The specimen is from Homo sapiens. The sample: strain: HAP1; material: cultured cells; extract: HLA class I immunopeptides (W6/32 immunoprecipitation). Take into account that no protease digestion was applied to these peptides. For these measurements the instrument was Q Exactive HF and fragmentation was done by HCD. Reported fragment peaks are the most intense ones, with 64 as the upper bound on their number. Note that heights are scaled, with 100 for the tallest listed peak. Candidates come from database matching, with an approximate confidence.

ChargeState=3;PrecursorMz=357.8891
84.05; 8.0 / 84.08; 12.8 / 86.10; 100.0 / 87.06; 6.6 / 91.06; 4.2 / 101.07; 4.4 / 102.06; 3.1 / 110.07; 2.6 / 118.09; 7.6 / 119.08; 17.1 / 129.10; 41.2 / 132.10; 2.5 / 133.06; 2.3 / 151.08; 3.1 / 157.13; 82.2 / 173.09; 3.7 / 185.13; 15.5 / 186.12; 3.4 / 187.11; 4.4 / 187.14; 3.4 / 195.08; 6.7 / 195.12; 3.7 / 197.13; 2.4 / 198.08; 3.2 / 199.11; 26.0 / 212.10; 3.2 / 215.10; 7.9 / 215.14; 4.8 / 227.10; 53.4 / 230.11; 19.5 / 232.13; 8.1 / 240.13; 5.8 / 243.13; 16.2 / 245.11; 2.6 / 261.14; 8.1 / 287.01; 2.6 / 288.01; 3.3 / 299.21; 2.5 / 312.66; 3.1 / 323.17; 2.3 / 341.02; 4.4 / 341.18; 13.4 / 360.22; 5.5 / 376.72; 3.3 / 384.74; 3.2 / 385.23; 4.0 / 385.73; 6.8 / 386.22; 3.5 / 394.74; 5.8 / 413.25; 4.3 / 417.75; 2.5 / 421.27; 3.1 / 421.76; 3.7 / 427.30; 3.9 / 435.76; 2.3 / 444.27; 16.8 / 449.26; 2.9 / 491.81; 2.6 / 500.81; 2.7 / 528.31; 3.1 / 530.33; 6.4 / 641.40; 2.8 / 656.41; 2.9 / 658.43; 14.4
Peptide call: ALTQKGLKNV
Reliability: 0.99
Calculated monoisotopic mass: 1070.6448 Da | Mass error: +0.6 ppm | Share of listed intensity explained: 56% | Bonds covered: 7 of 9 | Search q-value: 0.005 | Protein's organism: Homo sapiens | Neutral mass: 1070.645 Da | Order not shown by the fragments: T3-Q4, G6-L7
Peak labels:
84.05; 8.0 [Q-NH3 immonium] / 84.08; 12.8 [K-NH3 immonium] / 86.10; 100.0 [L/I immonium] / 87.06; 6.6 [N immonium] / 91.06; 4.2 [none] / 101.07; 4.4 [Q immonium] / 102.06; 3.1 [none] / 110.07; 2.6 [none] / 118.09; 7.6 [y1] / 119.08; 17.1 [none] / 129.10; 41.2 [none] / 132.10; 2.5 [none] / 133.06; 2.3 [none] / 151.08; 3.1 [none] / 157.13; 82.2 [a2] / 173.09; 3.7 [none] / 185.13; 15.5 [b2] / 186.12; 3.4 [int KG] / 187.11; 4.4 [none] / 187.14; 3.4 [int LT-CO] / 195.08; 6.7 [none] / 195.12; 3.7 [none] / 197.13; 2.4 [int LT-H2O] / 198.08; 3.2 [none] / 199.11; 26.0 [none] / 212.10; 3.2 [int TQ-H2O] / 215.10; 7.9 [y2-NH3] / 215.14; 4.8 [int LT] / 227.10; 53.4 [none] / 230.11; 19.5 [int TQ] / 232.13; 8.1 [y2] / 240.13; 5.8 [none] / 243.13; 16.2 [none] / 245.11; 2.6 [none] / 261.14; 8.1 [none] / 287.01; 2.6 [none] / 288.01; 3.3 [none] / 299.21; 2.5 [int KGL] / 312.66; 3.1 [none] / 323.17; 2.3 [none] / 341.02; 4.4 [none] / 341.18; 13.4 [none] / 360.22; 5.5 [y3] / 376.72; 3.3 [none] / 384.74; 3.2 [none] / 385.23; 4.0 [y7-NH3^2+] / 385.73; 6.8 [none] / 386.22; 3.5 [none] / 394.74; 5.8 [none] / 413.25; 4.3 [int GLKN] / 417.75; 2.5 [none] / 421.27; 3.1 [none] / 421.76; 3.7 [none] / 427.30; 3.9 [int KGLK] / 435.76; 2.3 [y8-NH3^2+] / 444.27; 16.8 [y8^2+] / 449.26; 2.9 [none] / 491.81; 2.6 [y9-H2O^2+] / 500.81; 2.7 [y9^2+] / 528.31; 3.1 [none] / 530.33; 6.4 [y5] / 641.40; 2.8 [y6-NH3] / 656.41; 2.9 [none] / 658.43; 14.4 [y6]